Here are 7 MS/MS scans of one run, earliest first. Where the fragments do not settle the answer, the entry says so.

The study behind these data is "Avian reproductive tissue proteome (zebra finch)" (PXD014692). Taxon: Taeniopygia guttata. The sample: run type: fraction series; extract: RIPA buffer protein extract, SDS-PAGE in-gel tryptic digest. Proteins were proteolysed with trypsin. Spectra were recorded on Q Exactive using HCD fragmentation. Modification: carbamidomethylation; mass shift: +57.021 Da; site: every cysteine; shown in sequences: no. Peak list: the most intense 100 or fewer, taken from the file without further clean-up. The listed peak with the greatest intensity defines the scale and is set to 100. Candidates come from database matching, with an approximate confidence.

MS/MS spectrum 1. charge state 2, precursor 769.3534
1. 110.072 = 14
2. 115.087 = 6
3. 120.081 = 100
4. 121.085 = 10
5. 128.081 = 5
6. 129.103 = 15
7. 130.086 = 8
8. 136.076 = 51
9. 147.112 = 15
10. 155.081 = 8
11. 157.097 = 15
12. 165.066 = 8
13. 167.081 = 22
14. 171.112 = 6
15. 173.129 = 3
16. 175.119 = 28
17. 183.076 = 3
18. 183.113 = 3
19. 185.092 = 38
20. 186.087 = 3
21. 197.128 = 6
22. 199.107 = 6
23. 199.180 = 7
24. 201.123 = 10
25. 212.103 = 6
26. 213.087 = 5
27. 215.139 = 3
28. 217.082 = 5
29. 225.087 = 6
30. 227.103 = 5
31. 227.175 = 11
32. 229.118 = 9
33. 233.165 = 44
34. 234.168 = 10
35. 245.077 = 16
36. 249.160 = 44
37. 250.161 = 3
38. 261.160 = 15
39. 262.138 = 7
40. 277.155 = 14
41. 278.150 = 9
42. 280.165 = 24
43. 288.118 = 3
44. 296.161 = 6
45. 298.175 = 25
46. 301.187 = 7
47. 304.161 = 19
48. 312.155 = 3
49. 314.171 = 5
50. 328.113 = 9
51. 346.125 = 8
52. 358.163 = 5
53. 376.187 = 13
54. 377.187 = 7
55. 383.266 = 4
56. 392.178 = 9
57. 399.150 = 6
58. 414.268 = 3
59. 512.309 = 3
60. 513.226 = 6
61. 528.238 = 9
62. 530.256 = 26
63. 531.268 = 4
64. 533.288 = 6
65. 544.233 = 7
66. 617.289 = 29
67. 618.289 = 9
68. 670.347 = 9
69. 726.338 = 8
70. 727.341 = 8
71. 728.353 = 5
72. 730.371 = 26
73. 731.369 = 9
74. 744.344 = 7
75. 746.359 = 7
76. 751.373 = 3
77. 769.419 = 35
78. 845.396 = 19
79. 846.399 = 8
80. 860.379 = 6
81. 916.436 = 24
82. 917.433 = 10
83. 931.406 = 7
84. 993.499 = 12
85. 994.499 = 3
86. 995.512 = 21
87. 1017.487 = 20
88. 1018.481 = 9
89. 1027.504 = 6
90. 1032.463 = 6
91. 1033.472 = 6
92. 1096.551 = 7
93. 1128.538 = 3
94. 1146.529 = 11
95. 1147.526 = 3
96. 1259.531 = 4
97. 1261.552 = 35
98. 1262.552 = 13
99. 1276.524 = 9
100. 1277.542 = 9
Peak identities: no ion series assigned
Match: none found

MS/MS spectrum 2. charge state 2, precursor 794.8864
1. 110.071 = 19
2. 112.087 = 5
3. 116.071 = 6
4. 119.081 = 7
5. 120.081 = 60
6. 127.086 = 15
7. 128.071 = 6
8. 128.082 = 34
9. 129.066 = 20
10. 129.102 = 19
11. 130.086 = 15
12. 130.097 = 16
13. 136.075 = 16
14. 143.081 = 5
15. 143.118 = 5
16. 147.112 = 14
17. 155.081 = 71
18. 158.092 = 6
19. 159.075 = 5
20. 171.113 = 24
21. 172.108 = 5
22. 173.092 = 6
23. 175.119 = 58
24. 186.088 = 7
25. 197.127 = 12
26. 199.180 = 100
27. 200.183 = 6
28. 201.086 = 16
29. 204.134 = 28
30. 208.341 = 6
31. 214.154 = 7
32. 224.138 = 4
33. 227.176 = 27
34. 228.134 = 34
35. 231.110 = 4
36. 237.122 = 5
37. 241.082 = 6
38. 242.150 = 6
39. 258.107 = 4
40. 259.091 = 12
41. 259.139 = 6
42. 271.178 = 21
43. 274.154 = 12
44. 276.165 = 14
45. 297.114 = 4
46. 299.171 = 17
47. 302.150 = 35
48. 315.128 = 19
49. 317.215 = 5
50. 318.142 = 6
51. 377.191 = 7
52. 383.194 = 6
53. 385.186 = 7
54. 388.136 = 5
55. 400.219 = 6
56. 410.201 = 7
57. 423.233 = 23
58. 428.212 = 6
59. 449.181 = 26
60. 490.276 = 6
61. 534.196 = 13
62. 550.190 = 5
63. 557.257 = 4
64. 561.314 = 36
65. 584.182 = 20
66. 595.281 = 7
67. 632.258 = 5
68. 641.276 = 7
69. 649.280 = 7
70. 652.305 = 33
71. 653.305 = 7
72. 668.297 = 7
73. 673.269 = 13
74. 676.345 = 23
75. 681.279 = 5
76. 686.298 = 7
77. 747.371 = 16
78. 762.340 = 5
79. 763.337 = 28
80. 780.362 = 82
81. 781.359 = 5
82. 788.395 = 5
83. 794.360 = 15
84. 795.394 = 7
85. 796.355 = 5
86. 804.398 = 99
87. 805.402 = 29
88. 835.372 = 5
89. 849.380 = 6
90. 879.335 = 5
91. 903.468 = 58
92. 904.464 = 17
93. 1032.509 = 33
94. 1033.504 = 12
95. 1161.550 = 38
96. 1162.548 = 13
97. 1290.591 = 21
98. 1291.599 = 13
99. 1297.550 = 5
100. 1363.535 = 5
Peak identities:
175.119: y1
377.191: y2
490.276: y3
561.314: y4
676.345: y5
747.371: y6
804.398: y7
903.468: y8
1032.509: y9
1161.550: y10
1290.591: y11
171.113: b2
228.134: b3
299.171: b4
428.212: b5
557.257: b6
686.298: b7
158.092: y1-NH3
410.201: b5-H2O
143.118: a2
271.178: a4
400.219: a5
186.088: internal GGA
258.107: internal GAE
315.128: internal GGAE
388.136: internal EEE
112.087: immonium R-NH3
805.402: y7 M+1
904.464: y8 M+1
1033.504: y9 M+1
1162.548: y10 M+1
1291.599: y11 M+1
Match: LGGAEEEVGADALW[+15.9949]R
Confidence: high, 90%

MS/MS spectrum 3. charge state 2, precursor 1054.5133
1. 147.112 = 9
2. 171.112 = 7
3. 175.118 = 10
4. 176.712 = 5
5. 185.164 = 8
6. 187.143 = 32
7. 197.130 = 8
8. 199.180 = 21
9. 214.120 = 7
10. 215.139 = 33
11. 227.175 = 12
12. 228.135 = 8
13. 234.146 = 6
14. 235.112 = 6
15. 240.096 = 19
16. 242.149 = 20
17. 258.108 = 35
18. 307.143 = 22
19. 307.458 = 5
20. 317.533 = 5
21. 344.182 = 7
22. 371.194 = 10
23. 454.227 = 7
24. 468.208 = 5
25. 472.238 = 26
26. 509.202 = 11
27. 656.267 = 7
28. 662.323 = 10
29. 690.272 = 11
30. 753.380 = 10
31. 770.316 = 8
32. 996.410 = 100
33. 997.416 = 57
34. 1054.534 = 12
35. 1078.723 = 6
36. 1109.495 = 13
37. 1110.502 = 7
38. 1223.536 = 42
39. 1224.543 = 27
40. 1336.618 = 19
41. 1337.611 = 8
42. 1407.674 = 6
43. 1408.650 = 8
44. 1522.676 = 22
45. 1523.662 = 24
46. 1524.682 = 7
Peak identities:
147.112: y1
307.143: y2
509.202: y4
656.267: y5
770.316: y6
996.410: y8
1109.495: y9
1223.536: y10
1336.618: y11
1407.674: y12
1522.676: y13
215.139: b2
344.182: b3
472.238: b4
197.130: b2-H2O
454.227: b4-H2O
753.380: b7-H2O
187.143: a2
228.135: internal IN
240.096: internal EQ-H2O
242.149: internal QI
258.108: internal EQ
371.194: internal LEQ
690.272: internal PENFSD
997.416: y8 M+1
1110.502: y9 M+1
1224.543: y10 M+1
1337.611: y11 M+1
Match: TLEQIDAINLPENFSDCK as its M+1 isotope
Confidence: very high, 99%

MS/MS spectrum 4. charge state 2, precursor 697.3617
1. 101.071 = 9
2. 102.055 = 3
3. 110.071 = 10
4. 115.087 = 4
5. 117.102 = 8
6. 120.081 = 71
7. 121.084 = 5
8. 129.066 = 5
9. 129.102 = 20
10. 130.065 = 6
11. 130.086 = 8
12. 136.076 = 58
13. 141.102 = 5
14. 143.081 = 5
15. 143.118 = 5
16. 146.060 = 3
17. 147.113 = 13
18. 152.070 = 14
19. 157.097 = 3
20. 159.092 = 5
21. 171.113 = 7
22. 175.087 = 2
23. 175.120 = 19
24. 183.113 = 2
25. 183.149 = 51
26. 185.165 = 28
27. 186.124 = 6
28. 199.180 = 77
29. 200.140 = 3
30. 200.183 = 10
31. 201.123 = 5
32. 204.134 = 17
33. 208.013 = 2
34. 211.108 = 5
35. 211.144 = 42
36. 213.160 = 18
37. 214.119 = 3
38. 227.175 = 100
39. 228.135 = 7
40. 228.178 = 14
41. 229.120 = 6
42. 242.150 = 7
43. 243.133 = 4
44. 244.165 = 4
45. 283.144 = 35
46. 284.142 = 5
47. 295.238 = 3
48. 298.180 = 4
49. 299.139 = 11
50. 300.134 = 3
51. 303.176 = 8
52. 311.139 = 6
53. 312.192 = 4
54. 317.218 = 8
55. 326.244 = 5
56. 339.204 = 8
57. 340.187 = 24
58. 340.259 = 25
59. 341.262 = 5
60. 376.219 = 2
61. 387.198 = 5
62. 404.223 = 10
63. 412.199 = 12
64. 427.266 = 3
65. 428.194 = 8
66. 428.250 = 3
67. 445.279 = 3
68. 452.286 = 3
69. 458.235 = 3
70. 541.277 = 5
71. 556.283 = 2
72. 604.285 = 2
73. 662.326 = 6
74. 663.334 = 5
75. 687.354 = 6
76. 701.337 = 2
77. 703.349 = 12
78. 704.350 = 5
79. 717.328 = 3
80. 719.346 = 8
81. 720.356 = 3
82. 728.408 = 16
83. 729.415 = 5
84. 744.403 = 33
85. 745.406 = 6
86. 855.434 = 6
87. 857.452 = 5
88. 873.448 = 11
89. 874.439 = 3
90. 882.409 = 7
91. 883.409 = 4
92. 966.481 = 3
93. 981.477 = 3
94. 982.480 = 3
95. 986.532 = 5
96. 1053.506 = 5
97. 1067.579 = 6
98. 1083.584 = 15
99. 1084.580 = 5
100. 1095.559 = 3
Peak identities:
147.113: y1
204.134: y2
317.218: y3
445.279: y4
744.403: y6
873.448: y7
986.532: y8
1083.584: y9
311.139: b2
129.102: y1-H2O
130.086: y1-NH3
186.124: y2-H2O
427.266: y4-H2O
428.250: y4-NH3
855.434: y7-H2O
283.144: a2
340.187: internal PLE
428.194: internal PW[+15.9949]Q
541.277: internal PW[+15.9949]QI
101.071: immonium Q
102.055: immonium E
120.081: immonium F
136.076: immonium Y
159.092: immonium W
121.084: immonium F M+1
745.406: y6 M+1
1084.580: y9 M+1
Match: FYPLEPW[+15.9949]QIGK
Confidence: moderate, 65%
Other candidates: FYPLEP[+15.9949]WQIGK [very low, 10%]; another sequence or form [very low, 25%]

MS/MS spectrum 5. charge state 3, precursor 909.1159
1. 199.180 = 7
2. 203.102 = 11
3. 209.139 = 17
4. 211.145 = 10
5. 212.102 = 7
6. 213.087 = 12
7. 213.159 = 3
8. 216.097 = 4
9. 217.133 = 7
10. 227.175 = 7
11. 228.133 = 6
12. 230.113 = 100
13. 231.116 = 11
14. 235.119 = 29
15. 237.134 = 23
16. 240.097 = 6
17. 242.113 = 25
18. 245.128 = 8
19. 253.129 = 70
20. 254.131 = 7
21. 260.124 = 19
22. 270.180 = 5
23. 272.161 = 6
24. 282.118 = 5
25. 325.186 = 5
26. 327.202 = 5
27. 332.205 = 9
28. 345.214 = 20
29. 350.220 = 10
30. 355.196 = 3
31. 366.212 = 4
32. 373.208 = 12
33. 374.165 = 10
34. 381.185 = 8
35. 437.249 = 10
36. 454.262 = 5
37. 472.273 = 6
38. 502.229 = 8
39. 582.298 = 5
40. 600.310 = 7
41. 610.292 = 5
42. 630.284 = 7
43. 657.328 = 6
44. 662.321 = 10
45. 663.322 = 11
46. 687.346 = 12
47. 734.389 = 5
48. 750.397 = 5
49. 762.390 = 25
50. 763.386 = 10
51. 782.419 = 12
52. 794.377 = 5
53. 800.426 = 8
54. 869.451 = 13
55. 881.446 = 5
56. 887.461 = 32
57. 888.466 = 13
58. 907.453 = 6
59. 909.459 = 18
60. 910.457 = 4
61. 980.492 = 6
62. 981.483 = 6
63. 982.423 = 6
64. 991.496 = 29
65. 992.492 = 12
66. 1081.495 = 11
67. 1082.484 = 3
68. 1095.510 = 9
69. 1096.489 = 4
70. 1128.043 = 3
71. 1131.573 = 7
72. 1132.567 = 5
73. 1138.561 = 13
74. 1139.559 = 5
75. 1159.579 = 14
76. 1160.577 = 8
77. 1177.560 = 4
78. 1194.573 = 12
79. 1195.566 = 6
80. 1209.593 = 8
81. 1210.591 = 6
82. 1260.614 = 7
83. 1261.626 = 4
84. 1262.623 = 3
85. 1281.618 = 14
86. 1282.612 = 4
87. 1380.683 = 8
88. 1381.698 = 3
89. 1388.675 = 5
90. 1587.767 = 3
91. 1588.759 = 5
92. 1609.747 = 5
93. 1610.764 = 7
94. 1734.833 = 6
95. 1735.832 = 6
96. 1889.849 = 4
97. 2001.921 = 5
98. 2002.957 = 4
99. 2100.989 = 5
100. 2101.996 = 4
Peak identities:
230.113: y2
610.292: y6
991.496: y10
1138.561: y11
1209.593: y12
237.134: b2
350.220: b3
437.249: b4
600.310: b5
687.346: b6
800.426: b7
887.461: b8
1131.573: b10
1260.614: b11
1388.675: b12
1587.767: b14
794.377: b14(2+)
1734.833: b15
212.102: y2-H2O
213.087: y2-NH3
762.390: y8-H2O
332.205: b3-H2O
582.298: b5-H2O
782.419: b7-H2O
869.451: b8-H2O
907.453: b16-H2O(2+)
209.139: a2
213.159: internal VI
217.133: internal PF-CO
245.128: internal PF
282.118: internal SHG
381.185: internal VSHG
502.229: internal PFEQ
630.284: internal PFEQQ
231.116: y2 M+1
888.466: b8 M+1
992.492: y10 M+1
1132.567: b10 M+1
1139.559: y11 M+1
1210.591: y12 M+1
1261.626: b11 M+1
1262.623: b11 M+2
1588.759: b14 M+1
1735.832: b15 M+1
Match: HVISYSLSPFEQQAFPNAVSHGVPN
Confidence: very high, 99%

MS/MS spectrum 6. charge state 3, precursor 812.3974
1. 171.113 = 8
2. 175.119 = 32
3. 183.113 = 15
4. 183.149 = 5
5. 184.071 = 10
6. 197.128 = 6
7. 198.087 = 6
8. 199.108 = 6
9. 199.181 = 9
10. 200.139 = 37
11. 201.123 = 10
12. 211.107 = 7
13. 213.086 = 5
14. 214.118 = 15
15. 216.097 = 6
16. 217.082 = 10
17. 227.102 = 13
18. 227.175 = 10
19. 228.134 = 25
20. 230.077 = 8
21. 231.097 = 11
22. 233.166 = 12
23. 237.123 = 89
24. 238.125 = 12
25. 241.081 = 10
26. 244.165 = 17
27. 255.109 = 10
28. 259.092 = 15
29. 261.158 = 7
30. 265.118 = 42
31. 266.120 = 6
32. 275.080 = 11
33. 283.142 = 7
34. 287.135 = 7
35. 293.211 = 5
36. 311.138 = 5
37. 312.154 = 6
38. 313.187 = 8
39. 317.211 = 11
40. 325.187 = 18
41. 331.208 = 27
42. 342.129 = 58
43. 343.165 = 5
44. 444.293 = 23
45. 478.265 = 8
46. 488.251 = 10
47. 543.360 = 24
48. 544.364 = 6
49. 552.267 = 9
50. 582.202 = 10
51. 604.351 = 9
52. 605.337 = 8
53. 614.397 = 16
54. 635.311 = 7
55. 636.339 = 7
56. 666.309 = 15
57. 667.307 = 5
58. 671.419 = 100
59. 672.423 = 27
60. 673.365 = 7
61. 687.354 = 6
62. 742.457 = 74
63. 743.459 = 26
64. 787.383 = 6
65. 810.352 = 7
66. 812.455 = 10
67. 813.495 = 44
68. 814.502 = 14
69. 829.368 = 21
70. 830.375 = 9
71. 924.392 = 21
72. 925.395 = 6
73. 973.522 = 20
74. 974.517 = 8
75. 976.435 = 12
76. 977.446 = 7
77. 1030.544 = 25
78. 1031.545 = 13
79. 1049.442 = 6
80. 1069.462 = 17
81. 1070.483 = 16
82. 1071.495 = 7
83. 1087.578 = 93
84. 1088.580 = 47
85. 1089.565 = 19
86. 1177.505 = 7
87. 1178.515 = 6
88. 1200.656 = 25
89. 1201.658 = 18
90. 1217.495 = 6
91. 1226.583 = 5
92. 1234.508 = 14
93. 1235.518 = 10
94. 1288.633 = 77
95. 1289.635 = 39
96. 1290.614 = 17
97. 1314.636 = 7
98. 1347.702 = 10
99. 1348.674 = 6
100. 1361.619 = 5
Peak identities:
175.119: y1
331.208: y3
444.293: y4
543.360: y5
614.397: y6
671.419: y7
742.457: y8
973.522: y10
1030.544: y11
1200.656: y13
259.092: b2
810.352: b7
924.392: b8
241.081: b2-H2O
582.202: b5-H2O
1217.495: b10-NH3
231.097: a2
228.134: internal IGG
275.080: internal GGC
325.187: internal PLN
342.129: internal PED
488.251: internal PLNY
552.267: internal PEDPL
666.309: internal PEDPLN
544.364: y5 M+1
667.307: internal PEDPLN M+1
672.423: y7 M+1
743.459: y8 M+1
925.395: b8 M+1
974.517: y10 M+1
1031.545: y11 M+1
1201.658: y13 M+1
Match: EEPEDPLNYFIGGCAAGAVLGVR as its M+1 isotope
Confidence: very high, 99%

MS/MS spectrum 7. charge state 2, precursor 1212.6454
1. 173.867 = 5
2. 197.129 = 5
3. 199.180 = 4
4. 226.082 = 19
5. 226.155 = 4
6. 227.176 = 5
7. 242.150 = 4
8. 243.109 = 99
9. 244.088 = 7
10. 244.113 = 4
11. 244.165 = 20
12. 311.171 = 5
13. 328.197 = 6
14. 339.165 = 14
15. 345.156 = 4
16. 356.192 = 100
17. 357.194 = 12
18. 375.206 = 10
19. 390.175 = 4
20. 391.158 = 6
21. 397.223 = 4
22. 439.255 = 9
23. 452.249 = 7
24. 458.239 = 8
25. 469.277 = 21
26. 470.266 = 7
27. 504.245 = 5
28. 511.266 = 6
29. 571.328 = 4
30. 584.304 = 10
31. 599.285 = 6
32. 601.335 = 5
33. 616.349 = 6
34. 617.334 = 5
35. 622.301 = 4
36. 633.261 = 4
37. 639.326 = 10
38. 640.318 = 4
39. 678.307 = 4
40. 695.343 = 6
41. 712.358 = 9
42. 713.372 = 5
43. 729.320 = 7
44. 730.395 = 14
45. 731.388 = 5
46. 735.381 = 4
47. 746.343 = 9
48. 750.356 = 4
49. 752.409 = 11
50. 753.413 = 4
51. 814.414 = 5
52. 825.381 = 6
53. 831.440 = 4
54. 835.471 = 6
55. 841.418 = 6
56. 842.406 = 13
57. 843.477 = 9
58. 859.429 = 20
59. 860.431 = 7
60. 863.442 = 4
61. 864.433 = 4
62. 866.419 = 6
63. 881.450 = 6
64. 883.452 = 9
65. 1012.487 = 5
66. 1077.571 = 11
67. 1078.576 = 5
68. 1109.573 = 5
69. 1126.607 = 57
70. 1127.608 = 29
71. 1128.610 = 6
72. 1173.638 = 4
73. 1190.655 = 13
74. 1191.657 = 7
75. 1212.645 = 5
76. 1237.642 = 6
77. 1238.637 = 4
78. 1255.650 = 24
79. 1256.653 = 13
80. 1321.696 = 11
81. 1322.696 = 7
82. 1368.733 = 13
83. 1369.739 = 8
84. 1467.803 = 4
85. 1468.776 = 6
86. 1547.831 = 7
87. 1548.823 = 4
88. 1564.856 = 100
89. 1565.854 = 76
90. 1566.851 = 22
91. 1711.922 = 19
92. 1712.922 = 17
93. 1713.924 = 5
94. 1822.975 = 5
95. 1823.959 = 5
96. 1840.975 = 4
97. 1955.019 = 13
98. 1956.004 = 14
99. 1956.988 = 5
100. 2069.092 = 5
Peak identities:
244.165: y2
375.206: y3
616.349: y5
730.395: y6
843.477: y7
1126.607: y9
1255.650: y10
1368.733: y11
1467.803: y12
1564.856: y13
1711.922: y14
1955.019: y16
243.109: b2
356.192: b3
469.277: b4
584.304: b5
712.358: b6
859.429: b7
226.155: y2-H2O
357.194: y3-H2O
713.372: y6-NH3
1109.573: y9-NH3
1237.642: y10-H2O
1547.831: y13-NH3
226.082: b2-NH3
339.165: b3-NH3
452.249: b4-NH3
841.418: b7-H2O
842.406: b7-NH3
328.197: a3
831.440: a7
197.129: internal PV
199.180: internal LI-CO
227.176: internal LI
242.150: internal QL
391.158: internal DQF
397.223: internal PWL
439.255: internal PVIE
504.245: internal IDQF
511.266: internal PWLN
639.326: internal PWLNQ
752.409: internal PWLNQI
244.113: b2 M+1
753.413: internal PWLNQI M+1
860.431: b7 M+1
1127.608: y9 M+1
1128.610: y9 M+2
1238.637: y10-H2O M+1
1256.653: y10 M+1
1369.739: y11 M+1
1548.823: y13-NH3 M+1
1565.854: y13 M+1
1566.851: y13 M+2
1712.922: y14 M+1
1713.924: y14 M+2
Match: NQLIDQFPVIEPWLNQIMPK as its M+1 isotope
Confidence: very high, 99%